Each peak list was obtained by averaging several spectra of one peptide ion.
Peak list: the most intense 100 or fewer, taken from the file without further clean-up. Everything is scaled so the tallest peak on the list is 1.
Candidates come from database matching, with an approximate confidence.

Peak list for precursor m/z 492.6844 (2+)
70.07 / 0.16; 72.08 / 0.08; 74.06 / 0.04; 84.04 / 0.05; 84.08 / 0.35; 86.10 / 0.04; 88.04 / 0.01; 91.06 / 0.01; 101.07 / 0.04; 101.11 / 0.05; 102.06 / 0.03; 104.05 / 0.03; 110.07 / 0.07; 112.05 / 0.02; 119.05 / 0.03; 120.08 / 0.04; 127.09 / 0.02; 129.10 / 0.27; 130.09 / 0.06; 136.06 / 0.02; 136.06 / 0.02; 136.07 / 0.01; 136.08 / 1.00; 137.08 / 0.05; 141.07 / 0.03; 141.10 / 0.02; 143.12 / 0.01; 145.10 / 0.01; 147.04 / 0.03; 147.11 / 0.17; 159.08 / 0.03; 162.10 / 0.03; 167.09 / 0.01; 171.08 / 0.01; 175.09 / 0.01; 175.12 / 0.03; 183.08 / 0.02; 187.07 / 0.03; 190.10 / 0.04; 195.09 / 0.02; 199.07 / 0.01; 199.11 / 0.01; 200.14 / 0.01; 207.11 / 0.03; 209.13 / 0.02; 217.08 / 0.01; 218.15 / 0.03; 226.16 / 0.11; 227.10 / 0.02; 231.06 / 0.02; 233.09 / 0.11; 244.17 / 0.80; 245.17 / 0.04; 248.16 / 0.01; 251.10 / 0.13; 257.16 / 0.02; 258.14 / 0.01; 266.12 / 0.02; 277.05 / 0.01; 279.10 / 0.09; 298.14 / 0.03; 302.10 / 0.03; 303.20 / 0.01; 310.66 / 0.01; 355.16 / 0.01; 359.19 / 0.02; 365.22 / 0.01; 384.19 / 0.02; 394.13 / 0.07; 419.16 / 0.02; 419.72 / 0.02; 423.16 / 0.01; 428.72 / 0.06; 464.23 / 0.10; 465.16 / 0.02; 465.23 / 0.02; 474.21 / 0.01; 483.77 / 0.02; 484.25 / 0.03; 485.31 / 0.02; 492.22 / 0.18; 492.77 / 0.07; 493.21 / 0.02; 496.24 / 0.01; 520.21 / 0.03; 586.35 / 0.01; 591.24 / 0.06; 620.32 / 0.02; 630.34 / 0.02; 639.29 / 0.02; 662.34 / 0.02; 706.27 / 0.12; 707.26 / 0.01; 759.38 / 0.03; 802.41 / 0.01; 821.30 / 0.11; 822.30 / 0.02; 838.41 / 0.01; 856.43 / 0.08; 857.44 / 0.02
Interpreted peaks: 70.07 -> immonium P | 84.08 -> immonium K-17 | 88.04 -> immonium D | 101.11 -> immonium K | 129.10 -> y1-18 | 130.09 -> y1-17 | 136.08 -> immonium Y | 137.08 -> immonium Y iso1 | 147.11 -> y1 | 159.08 -> internal-DA-28 | 187.07 -> internal-DA | 226.16 -> y2-18 | 231.06 -> internal-DD | 244.17 -> y2 | 245.17 -> y2 iso1 | 251.10 -> a2 | 277.05 -> internal-C[Carboxymethyl]D | 279.10 -> b2 | 302.10 -> internal-DDA | 359.19 -> y3 | 394.13 -> b3 | 465.16 -> b4 | 520.21 -> y4 | 591.24 -> y5 | 706.27 -> y6 | 707.26 -> y6 iso1 | 821.30 -> y7 | 822.30 -> y7 iso1
Putative peptide: YDDAC[Carboxymethyl]DPK
Match confidence: 0.99
Modifications: carboxymethylation on C5 | Elemental formula: C40H57N9O18S | Monoisotopic mass: 983.3542 Da

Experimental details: Sampled organism(s): Escherichia coli. Frag. method: HCD.